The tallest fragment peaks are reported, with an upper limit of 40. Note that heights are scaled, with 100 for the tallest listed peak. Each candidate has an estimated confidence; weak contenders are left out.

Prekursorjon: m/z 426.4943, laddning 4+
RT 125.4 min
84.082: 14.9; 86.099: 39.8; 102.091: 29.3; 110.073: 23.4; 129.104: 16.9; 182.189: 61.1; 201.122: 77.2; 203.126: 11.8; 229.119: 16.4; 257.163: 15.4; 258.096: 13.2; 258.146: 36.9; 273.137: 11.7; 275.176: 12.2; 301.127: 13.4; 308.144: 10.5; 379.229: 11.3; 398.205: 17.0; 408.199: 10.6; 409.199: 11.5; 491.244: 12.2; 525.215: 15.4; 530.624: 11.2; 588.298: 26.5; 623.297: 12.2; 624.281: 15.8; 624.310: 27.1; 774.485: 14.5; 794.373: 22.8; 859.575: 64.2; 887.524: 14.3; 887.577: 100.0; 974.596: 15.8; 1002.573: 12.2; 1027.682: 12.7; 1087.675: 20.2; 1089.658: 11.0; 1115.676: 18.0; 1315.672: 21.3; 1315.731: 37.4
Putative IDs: {"IPVRPRPAPMPTDQK": "probable, 90%"}
Precursor error: +7.8 ppm
Explained intensity: 41%
Cleavages seen: 5 of 14
Protein: Dipeptidyl peptidase 1 (ctsc.L, Q7T0N7)
Protein's organism: Xenopus laevis
Order taken from the database: P2-A8, P9-M10, T12-D13, Q14-K15
Peaks accounted for: 84.08 (K-NH3 immonium), 86.10 (L/I immonium), 129.10 (y1-H2O), 257.16 (y2-H2O), 258.15 (y2-NH3), 275.18 (y2), 491.24 (y4), 530.62 (y14(3+)), 588.30 (y5), 859.58 (a8), 887.58 (b8), 1087.68 (a10), 1115.68 (b10)

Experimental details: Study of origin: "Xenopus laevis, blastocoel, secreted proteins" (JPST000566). Sample species: Xenopus laevis. Proteome analysis of blastocoel fluid from Xenopus laevis embryos to identify secreted proteins, using sensitive nanoLC-MS/MS with miniaturized spray columns. Cleavage enzyme: trypsin.